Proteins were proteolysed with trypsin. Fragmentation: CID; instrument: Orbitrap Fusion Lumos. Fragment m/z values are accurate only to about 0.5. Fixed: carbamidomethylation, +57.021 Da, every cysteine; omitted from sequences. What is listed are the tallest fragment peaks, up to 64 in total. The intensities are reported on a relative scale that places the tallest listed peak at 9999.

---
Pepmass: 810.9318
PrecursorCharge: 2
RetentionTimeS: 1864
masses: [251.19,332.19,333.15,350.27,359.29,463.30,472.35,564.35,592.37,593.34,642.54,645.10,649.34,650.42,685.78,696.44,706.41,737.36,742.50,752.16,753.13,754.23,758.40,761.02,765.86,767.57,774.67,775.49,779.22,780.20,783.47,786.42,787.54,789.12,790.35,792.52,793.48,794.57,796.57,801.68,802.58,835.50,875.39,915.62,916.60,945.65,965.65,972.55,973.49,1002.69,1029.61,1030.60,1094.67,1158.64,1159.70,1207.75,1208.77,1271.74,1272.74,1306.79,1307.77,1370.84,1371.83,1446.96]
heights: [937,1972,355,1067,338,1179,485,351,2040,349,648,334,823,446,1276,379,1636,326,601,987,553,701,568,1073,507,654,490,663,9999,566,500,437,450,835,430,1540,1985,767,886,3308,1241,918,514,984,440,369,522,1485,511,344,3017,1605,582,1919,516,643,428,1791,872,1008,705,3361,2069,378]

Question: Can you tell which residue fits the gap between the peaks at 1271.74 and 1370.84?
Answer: Observed difference: 99.10. Matching residue: valine (V). Residue mass: 99.07.

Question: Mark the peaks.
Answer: 359.29 (y3+ +ALR), 472.35 (y4+ +L), 706.41 (y6+ +SM(ox)), 835.50 (y7+ +E), 972.55 (y8+ +H), 1029.61 (y9+ +G), 1158.64 (y10+ +E), 1271.74 (y11+ +L), 1370.84 (y12+ +V), 685.78 (y12++), 742.50 (y13++ +I), 251.19 (b2+ +HI), 350.27 (b3+ +V), 463.30 (b4+ +L), 592.37 (b5+ +E), 649.34 (b6+ +G), 786.42 (b7+ +H), 915.62 (b8+ +E), 1002.69 (b9+ +S), 332.19 (b3-H2O+), 564.35 (a5+), 758.40 (a7+), 801.68 (p-H2O++), 593.34 (b5+ 13C), 650.42 (b6+ 13C), 916.60 (b8+ 13C), 973.49 (y8+ 13C), 1030.60 (y9+ 13C), 1159.70 (y10+ 13C), 1272.74 (y11+ 13C), 1371.83 (y12+ 13C)

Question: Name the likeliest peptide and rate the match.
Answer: HIVLEGHESM(ox)LALR - 99%

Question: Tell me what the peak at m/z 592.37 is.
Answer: m/z 592.37: b5+, the first 5 residues (HIVLE), charge 1+.

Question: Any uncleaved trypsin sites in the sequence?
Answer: There are none.

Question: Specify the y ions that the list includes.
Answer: y3, y4, y6, y7, y8, y9, y10, y11, y12 and y13.